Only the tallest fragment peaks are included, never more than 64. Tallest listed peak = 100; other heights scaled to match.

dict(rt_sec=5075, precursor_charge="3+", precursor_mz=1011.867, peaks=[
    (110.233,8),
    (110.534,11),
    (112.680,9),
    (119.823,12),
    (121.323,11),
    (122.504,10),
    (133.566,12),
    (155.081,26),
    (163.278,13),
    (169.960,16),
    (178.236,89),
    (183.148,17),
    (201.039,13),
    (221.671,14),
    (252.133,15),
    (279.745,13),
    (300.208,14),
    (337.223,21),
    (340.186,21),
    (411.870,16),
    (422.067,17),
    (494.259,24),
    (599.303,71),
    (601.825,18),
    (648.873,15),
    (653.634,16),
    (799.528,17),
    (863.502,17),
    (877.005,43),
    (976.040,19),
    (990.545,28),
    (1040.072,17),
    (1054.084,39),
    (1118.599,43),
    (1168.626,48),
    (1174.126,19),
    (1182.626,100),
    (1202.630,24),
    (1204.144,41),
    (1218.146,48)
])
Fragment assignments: 1182.626 [b16^2], 599.303 [y6], 1218.146 [b17^2], 1118.599 [b15^2], 877.005 [b11^2], 1054.084 [b14^2], 1202.630 [b6], 494.259 [PGPLE internal], 340.186 [LPE internal], 1174.126 [b16-17^2], 601.825 [b6^2], 252.133 [PGP internal]
Proposed peptide: [TMT6plex]-EK[TMT6plex]ENQDRPLALPEQEQAPGPLES 0.90
Matched intensity: 45%; Bonds covered: 6 of 22; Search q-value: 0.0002; Protein match: Apolipoprotein A-IV (APOA4, M3W955); Position in protein: 360-382; Organism: Felis catus; Stretches of unproven order: E1-D6, R7-L11, P12-Q14, P18-S23

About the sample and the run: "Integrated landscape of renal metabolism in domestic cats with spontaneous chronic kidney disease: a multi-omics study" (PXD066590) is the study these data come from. Sample source (organism): Felis catus. Experimental condition: material: kidney cortex. The protease here was trypsin. The mass spectrometer was Orbitrap Fusion Lumos.